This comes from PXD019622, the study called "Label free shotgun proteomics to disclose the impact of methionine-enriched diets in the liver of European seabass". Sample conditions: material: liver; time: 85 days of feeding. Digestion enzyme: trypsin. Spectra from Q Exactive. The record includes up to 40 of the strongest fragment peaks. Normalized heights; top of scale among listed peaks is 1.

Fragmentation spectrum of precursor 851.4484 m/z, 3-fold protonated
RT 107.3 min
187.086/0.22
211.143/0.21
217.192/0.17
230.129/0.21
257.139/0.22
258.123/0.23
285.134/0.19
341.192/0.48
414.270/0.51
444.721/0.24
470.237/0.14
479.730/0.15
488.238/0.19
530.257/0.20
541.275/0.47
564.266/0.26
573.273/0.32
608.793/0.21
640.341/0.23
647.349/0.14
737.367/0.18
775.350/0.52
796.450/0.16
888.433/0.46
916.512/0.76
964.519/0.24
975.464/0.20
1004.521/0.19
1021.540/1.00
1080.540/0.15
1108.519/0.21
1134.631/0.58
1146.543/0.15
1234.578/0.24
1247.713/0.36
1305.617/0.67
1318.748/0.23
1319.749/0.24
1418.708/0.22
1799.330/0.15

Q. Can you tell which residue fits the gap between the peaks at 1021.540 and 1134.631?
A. A gap of 113.091 fits leucine or isoleucine (L/I), residue mass 113.084.

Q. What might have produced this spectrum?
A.
1. HFATFGNLSTSAAILGNPLVAEHGK, almost certain, 99%

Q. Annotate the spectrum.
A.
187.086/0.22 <?>
211.143/0.21 <int PL>
217.192/0.17 <?>
230.129/0.21 <?>
257.139/0.22 <a2>
258.123/0.23 <?>
285.134/0.19 <b2>
341.192/0.48 <y3>
414.270/0.51 <?>
444.721/0.24 <b8^2+>
470.237/0.14 <y4>
479.730/0.15 <b9-NH3^2+>
488.238/0.19 <b9^2+>
530.257/0.20 <?>
541.275/0.47 <y5>
564.266/0.26 <?>
573.273/0.32 <b11-H2O^2+>
608.793/0.21 <b12-H2O^2+>
640.341/0.23 <y6>
647.349/0.14 <int PLVAEH>
737.367/0.18 <?>
775.350/0.52 <b7>
796.450/0.16 <?>
888.433/0.46 <b8>
916.512/0.76 <?>
964.519/0.24 <y9>
975.464/0.20 <b9>
1004.521/0.19 <y10-NH3>
1021.540/1.00 <y10>
1080.540/0.15 <?>
1108.519/0.21 <?>
1134.631/0.58 <y11>
1146.543/0.15 <?>
1234.578/0.24 <b12>
1247.713/0.36 <y12>
1305.617/0.67 <b13>
1318.748/0.23 <y13>
1319.749/0.24 <y13 iso1>
1418.708/0.22 <b14>
1799.330/0.15 <?>

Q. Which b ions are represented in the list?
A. b2, b7, b8, b9, b12, b13 and b14.

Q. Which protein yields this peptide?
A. Ba1 globin, like (hbba1, A0A8C4DPK7), residues 42 to 66.